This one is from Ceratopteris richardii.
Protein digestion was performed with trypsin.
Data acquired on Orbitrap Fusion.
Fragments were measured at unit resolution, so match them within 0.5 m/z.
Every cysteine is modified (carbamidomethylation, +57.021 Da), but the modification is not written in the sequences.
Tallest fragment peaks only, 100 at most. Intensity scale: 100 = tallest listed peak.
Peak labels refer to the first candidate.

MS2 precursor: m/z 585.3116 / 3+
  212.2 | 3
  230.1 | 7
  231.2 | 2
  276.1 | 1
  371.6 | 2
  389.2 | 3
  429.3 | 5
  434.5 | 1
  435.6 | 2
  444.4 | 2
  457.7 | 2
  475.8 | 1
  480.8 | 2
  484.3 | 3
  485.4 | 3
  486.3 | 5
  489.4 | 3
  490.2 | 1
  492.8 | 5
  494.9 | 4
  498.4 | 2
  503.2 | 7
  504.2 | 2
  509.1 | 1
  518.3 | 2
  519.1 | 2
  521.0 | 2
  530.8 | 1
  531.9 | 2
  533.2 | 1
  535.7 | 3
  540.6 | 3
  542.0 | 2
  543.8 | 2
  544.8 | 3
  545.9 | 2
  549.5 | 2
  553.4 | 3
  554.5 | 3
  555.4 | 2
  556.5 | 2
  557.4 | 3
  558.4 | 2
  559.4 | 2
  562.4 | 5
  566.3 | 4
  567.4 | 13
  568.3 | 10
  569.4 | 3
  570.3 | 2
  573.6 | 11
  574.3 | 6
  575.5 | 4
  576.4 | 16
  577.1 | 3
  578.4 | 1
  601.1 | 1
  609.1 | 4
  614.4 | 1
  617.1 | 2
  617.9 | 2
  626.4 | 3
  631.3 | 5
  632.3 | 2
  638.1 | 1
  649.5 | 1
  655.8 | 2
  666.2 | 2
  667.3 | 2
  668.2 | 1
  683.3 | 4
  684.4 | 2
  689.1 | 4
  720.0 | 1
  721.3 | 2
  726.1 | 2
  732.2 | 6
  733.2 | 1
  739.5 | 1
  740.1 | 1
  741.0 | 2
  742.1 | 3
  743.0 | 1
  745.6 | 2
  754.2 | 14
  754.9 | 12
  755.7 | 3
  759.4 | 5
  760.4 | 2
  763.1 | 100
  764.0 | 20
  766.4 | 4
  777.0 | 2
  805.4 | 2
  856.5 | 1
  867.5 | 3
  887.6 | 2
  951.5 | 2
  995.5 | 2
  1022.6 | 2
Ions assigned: 230.1 b2; 389.2 y3; 498.4 b9 2+; 503.2 y4; 504.2 y4 isotope; 562.4 b10 2+; 626.4 b11 2+; 631.3 y5; 632.3 y5 isotope; 683.3 b12 2+; 754.2 y13-H2O 2+ or y13-NH3 2+; 759.4 y6; 760.4 y6 isotope; 763.1 y13 2+; 867.5 b8
What it could be:
1. TKPPLSNEQQQNLTR | secure
Chemical formula: C73H124N24O26
Monoisotopic mass: 1752.9119 Da
Error: +0.6 ppm
Matched intensity: 39%
Cleavages seen: 6 of 14
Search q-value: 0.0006
Species: Ceratopteris richardii
Precursor neutral mass: 1752.913 Da
Residues the ladder does not order: T1-K2, P3-E8, L13-R15